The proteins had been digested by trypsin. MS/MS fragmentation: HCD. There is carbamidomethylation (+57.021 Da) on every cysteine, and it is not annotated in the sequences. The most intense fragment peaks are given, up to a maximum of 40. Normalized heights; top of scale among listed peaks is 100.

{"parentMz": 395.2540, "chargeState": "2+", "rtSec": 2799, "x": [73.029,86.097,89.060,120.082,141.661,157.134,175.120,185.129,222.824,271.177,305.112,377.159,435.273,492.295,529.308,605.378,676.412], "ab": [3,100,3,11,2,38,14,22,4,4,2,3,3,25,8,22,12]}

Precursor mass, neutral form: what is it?
788.493 Da, found by subtracting 1.00728 from the m/z and multiplying the difference by 2.

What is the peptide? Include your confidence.
LALGFLR [high]

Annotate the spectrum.
- y1, 175.120
- y3, 435.273
- y4, 492.295
- y5, 605.378
- y6, 676.412
- b2, 185.129
- y2-NH3, 271.177
- a2, 157.134
- immonium L/I, 86.097
- immonium F, 120.082

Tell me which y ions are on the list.
y1, y3, y4, y5 and y6.

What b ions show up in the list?
b2.

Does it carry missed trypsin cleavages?
No.

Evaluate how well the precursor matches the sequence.
+3.3 ppm, based on a calculated m/z of 395.2527.